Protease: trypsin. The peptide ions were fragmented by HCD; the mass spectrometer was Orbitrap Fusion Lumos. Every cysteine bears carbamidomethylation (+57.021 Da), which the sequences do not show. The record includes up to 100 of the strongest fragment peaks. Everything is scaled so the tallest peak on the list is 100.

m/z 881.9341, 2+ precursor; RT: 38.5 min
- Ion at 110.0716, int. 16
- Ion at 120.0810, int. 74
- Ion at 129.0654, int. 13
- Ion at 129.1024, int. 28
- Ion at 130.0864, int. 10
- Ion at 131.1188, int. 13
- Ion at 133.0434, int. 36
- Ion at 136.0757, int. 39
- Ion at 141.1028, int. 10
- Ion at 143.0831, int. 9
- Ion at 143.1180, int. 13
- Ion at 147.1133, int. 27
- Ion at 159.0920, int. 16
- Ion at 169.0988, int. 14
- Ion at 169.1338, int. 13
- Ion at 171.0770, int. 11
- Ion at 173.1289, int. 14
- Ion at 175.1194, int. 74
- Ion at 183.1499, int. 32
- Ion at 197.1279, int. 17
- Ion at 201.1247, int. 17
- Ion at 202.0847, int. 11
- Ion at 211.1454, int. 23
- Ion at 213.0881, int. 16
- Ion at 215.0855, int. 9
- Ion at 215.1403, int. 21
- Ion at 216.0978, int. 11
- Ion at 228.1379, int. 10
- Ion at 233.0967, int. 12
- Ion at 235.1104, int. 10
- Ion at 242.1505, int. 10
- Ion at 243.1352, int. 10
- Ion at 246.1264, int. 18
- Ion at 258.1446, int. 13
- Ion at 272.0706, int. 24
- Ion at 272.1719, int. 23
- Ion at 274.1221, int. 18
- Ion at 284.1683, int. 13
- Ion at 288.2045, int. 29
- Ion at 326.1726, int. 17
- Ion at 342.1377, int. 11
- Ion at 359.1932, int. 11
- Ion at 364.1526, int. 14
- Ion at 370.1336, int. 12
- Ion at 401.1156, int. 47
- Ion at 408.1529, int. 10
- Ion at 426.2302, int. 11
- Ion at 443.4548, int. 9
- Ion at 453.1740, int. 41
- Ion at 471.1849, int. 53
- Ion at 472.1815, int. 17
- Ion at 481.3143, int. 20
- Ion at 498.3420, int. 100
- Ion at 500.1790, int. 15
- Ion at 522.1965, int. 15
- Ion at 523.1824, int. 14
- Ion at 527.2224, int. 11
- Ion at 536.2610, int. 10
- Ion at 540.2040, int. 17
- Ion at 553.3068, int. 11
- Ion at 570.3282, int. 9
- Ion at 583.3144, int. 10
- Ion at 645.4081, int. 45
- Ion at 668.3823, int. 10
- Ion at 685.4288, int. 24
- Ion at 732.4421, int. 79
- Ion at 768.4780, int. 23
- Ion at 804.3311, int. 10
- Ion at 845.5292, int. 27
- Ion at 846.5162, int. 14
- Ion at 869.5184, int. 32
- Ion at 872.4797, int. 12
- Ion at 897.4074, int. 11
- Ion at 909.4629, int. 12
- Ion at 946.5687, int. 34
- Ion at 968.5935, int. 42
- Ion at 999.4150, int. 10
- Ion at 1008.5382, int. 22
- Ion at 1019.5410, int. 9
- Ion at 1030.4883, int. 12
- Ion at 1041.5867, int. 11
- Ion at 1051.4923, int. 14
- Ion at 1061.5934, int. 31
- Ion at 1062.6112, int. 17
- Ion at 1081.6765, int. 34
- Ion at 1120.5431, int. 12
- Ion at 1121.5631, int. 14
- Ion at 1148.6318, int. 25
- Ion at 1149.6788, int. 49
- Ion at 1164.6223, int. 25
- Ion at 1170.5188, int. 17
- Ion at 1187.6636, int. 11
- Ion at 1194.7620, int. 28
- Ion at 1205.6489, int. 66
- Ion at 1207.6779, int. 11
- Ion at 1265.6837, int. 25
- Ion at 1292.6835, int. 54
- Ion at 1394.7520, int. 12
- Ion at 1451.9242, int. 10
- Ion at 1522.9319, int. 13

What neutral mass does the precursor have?
Neutral mass: 1761.854 Da; formula: (m/z − 1.00728) × 2.

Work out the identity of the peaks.
498.3420 y4; 732.4421 y6; 120.0810 imm. F; 175.1194 y1; 1205.6489 y11; 1292.6835 y12; 471.1849 b5; 645.4081 y5; 453.1740 b5-H2O; 946.5687 y8; 1061.5934 y9; 288.2045 y2; 845.5292 y7; 1148.6318 y10; 481.3143 y4-NH3; 540.2040 b6-H2O; 370.1336 b4; 1187.6636 y11-H2O

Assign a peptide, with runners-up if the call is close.
#1 [Gln->pyro-Glu]-QGSNTSGSDTLSFPLLR: confident

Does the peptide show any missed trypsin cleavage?
No missed sites.

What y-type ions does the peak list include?
y1, y2, y4, y5, y6, y7, y8, y9, y10, y11 and y12.

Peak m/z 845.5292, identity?
The peak at m/z 845.5292 comes from y7, that is, the last 7 residues (LSFPLLR), charge 1+.

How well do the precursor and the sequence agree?
Expected m/z 881.9339; deviation +0.2 ppm.